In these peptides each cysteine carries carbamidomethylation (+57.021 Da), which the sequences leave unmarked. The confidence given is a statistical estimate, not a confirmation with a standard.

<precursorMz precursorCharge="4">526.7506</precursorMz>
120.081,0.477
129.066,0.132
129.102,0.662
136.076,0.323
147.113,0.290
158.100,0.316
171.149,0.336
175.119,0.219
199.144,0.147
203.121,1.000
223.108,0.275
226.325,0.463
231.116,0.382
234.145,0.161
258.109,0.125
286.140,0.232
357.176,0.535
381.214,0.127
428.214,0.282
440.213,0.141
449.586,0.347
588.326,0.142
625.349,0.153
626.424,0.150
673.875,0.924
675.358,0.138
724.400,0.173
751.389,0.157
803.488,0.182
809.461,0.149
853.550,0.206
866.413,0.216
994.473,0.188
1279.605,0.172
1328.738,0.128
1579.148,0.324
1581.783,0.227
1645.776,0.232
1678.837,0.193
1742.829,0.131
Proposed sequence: MVMPGGIDVHTHFQM(+15.99)PYK, uncertain, 55%; or MVM(+15.99)PGGIDVHTHFQMPYK, outside chance, 5%; or other, uncertain, 40%
Peak labels for the first candidate: 120.081: F immonium, 129.102: y1-H2O, 136.076: Y immonium, 147.113: y1, 203.121: a2, 231.116: b2, 286.140: GID internal, 440.213: PGGID internal, 1581.783: y14-CH4SO, 1645.776: y14, 1678.837: y15-CH4SO, 1742.829: y15

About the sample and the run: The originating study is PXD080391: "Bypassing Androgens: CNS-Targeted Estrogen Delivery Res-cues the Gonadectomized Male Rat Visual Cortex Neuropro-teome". Taxon: Rattus norvegicus. The sample: strain: Brown Norway; material: visual cortex. Enzyme used for proteolysis: trypsin. The spectra were recorded on Orbitrap Exploris 480.